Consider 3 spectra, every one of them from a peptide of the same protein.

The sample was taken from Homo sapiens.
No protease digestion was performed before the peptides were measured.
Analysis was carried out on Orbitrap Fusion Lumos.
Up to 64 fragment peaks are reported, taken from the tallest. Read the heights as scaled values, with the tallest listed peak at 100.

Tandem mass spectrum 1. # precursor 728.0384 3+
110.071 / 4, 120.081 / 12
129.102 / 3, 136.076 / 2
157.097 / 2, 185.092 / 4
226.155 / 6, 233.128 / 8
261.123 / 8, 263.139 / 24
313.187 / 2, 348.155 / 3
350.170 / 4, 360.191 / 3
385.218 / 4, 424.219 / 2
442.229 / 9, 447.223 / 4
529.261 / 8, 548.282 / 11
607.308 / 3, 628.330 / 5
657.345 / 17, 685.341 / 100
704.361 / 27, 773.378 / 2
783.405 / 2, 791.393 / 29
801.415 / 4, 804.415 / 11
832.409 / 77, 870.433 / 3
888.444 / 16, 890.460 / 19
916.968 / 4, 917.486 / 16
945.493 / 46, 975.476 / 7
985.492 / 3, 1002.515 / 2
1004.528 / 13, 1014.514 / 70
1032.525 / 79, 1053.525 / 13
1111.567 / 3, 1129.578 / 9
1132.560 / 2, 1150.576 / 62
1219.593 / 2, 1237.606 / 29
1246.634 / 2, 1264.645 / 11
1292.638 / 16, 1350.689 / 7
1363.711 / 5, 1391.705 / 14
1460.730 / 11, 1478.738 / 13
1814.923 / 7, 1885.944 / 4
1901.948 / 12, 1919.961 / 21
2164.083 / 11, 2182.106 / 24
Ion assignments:
ion	m/z
y2 +PF	263.139
y3 +S	350.170
y5 +KE	607.308
y6 +P	704.361
y7 +S	791.393
y8 +V	890.460
y9 +Y	1053.525
y10 +P	1150.576
y11 +S	1237.606
y12 +L	1350.689
b3 +RVE	385.218
b4 +Y	548.282
b5 +H	685.341
b6 +F	832.409
b7 +L	945.493
b8 +S	1032.525
b9 +P	1129.578
b10 +Y	1292.638
b11 +V	1391.705
b12 +S	1478.738
b15^2 +PKE	916.968
b16 +S	1919.961
y7-18	773.378
y10-18	1132.560
y11-18	1219.593
b2-17^2	120.081
b8-18	1014.514
b9-18	1111.567
b12-18	1460.730
b15-18	1814.923
b16-18	1901.948
a5	657.345
a6	804.415
a8	1004.528
a10	1264.645
a11	1363.711
parent	2182.106
internal SP-28	157.097
internal SP	185.092
internal PK	226.155
internal PY-28	233.128
internal PY	261.123
internal SPK	313.187
internal SPY	348.155
internal PYV	360.191
internal SPKE	442.229
internal SPYV	447.223
H immonium	110.071
Y immonium	136.076
Candidate: RVEYHFLSPYVSPKESPF 99%

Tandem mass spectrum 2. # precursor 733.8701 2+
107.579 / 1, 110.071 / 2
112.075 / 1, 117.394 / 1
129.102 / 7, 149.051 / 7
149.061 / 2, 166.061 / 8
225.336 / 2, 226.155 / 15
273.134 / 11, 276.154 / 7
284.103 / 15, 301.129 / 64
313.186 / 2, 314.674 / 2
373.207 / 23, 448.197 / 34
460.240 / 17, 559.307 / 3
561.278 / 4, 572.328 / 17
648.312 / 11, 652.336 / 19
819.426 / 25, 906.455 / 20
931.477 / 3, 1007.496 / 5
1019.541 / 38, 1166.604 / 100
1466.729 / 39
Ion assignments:
ion	m/z
y2 +KE	276.154
y3 +P	373.207
y4 +S	460.240
y5 +V	559.307
y7 +PY	819.426
y8 +S	906.455
y9 +L	1019.541
y10 +F	1166.604
y11^2 +H	652.336
b2 +YH	301.129
b3 +F	448.197
b4 +L	561.278
b5 +S	648.312
b8 +PYV	1007.496
a2	273.134
parent	1466.729
internal PK	226.155
internal SPK	313.186
H immonium	110.071
Candidate: YHFLSPYVSPKE 99%

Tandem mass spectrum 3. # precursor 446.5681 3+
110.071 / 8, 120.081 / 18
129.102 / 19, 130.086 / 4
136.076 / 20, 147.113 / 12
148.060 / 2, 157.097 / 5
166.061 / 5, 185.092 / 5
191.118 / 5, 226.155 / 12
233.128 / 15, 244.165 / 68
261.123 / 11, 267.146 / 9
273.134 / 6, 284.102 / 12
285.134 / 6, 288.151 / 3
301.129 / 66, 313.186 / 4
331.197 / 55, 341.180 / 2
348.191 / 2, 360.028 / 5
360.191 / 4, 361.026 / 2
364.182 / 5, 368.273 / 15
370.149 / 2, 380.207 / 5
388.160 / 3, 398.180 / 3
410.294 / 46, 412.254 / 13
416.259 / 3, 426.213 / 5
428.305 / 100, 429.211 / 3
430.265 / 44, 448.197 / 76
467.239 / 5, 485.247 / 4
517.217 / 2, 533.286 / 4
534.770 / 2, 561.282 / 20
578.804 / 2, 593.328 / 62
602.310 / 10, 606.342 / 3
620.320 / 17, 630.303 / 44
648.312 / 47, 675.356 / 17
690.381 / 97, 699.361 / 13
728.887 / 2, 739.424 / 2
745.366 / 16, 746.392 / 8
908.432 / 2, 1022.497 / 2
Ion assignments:
ion	m/z
y1 +K	147.113
y2 +P	244.165
y3 +S	331.197
y4 +V	430.265
y5 +Y	593.328
y6 +P	690.381
b2 +YH	301.129
b3 +F	448.197
b4 +L	561.282
b5 +S	648.312
b6 +P	745.366
b7 +Y	908.432
y1-18	129.102
y1-17	130.086
y2-18	226.155
y3-18	313.186
y3-18^2	157.097
y4-18	412.254
y7-18^2	380.207
b5-18	630.303
b6-18^2	364.182
a2	273.134
a4	533.286
a5	620.320
internal SP	185.092
internal PY-28	233.128
internal PY	261.123
internal HF	285.134
internal FLS	348.191
internal PYV	360.191
internal HFLS	485.247
H immonium	110.071
F immonium	120.081
Y immonium	136.076
Candidate: YHFLSPYVSPK 99%

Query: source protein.
Transferrin receptor protein 1 (TFRC, P02786).

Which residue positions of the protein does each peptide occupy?
RVEYHFLSPYVSPKESPF (680-697), YHFLSPYVSPK (683-693), YHFLSPYVSPKE (683-694).

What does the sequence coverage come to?
The protein has 760 residues and they cover 18 of them (2%).